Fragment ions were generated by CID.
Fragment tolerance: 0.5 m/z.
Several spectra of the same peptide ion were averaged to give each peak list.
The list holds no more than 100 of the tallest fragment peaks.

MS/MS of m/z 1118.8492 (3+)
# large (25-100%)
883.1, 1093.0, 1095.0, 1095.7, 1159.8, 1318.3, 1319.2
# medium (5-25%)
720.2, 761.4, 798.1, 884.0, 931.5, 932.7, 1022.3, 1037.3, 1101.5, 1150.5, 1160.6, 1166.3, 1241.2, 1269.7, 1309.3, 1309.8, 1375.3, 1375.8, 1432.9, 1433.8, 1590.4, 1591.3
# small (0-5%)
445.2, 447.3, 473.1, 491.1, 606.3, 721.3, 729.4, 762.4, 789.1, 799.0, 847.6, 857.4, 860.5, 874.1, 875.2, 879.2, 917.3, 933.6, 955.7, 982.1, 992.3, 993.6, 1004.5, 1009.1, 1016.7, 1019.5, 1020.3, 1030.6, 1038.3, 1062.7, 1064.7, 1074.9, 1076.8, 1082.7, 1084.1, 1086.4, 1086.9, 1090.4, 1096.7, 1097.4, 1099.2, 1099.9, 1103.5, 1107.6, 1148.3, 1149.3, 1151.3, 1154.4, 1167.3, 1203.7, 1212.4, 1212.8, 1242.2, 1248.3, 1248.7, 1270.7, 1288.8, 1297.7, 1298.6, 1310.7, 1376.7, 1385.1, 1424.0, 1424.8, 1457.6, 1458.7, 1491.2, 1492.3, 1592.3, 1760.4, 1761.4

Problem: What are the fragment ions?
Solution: 445.2 y4, 473.1 b4-H2O, 491.1 b4, 606.3 b5, 720.2 b6, 721.3 b6 iso1, 729.4 y16²⁺, 761.4 y8, 762.4 y8 iso1, 798.1 y17²⁺, 847.6 y18²⁺, 860.5 y9, 883.1 y19²⁺, 931.5 y10, 932.7 y20²⁺, 982.1 y21²⁺, 1020.3 b9-NH3, 1037.3 b9, 1038.3 b9 iso1, 1095.0 y23²⁺, 1149.3 b10-NH3, 1159.8 y24²⁺, 1166.3 b10, 1167.3 b10 iso1, 1241.2 y25²⁺, 1269.7 y26²⁺, 1297.7 b25²⁺, 1318.3 y27²⁺, 1432.9 y29²⁺, 1457.6 y16, 1458.7 y16 iso1

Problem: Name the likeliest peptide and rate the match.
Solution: C[+39.9949]FSIDNPGYEPEVVAVHPGGDTVAVGGSDGNVR (confidence 99%)